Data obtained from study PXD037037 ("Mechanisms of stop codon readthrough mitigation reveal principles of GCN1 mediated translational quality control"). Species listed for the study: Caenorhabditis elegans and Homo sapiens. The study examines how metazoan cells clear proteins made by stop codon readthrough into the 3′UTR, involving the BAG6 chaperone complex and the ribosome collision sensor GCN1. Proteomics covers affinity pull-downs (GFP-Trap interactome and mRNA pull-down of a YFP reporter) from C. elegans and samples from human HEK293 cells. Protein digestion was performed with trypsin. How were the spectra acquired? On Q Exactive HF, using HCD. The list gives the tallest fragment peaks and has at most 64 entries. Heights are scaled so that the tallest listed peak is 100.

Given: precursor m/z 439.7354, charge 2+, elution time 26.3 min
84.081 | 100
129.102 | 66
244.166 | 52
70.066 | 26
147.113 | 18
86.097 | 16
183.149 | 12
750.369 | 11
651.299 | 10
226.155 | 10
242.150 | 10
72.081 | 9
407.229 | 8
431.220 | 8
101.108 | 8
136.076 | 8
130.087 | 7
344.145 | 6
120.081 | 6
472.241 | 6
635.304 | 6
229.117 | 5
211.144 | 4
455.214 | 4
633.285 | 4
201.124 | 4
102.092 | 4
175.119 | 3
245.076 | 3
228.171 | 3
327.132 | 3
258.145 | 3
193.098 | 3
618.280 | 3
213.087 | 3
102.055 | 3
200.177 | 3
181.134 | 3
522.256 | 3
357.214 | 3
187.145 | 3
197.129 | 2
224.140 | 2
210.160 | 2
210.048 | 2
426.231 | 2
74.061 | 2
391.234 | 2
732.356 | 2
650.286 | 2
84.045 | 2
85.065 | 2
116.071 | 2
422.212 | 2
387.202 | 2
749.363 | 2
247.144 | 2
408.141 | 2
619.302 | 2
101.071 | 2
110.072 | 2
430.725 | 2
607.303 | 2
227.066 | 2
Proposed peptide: KVDEIM(+15.99)K 60% or anything else 40%
Precursor neutral mass: 877.456 Da
What each peak is: {"y1": 147.113, "y3": 407.229, "y5": 651.299, "y6": 750.369, "b2": 228.171, "b4": 472.241, "b6": 732.356, "y1-H2O": 129.102, "y1-NH3": 130.087, "y5-H2O": 633.285, "b2-H2O": 210.160, "b2-NH3": 211.144, "b4-NH3": 455.214, "a1": 101.108, "a2": 200.177, "precursor-H2O++": 430.725, "precursor-NH3++": 431.220, "int VDE": 344.145, "V immonium": 72.081, "E-H2O immonium": 84.045, "K-NH3 immonium": 84.081, "L/I immonium": 86.097, "E immonium": 102.055}